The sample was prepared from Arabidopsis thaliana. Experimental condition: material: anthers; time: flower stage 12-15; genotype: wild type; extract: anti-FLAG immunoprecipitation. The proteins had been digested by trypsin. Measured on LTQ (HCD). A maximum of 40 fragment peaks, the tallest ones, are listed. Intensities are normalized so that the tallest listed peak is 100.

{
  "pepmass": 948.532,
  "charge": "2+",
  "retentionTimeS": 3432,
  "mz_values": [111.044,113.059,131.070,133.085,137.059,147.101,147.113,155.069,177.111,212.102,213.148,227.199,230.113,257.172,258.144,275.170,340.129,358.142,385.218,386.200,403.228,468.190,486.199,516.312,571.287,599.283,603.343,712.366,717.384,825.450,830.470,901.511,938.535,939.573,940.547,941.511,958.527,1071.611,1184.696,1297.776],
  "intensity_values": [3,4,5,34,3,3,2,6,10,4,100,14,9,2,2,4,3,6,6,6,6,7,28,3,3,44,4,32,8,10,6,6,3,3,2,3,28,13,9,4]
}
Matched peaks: y1+ +K at 147.113, y2+ +Q at 275.170, y3+ +Q at 403.228, y4+ +I at 516.312, y5+ +S at 603.343, y6+ +N at 717.384, y7+ +I at 830.470, y8+ +A at 901.511, y9+ +G at 958.527, y10+ +L at 1071.611, y11+ +L at 1184.696, y12+ +L at 1297.776, b3+ +C[+39.9949]IT at 358.142, b4+ +Q at 486.199, b5+ +L at 599.283, b6+ +L at 712.366, b7+ +L at 825.450, b8+ +L at 938.535, y2-NH3+ at 258.144, y3-H2O+ at 385.218, y3-NH3+ at 386.200, b3-H2O+ at 340.129, b4-H2O+ at 468.190, a5+ at 571.287, internal TQ-H2O at 212.102, internal TQ at 230.113
Rank 1: C[+39.9949]ITQLLLLGAINSIQQK
How sure: more likely than not
Measured neutral mass: 1895.049 Da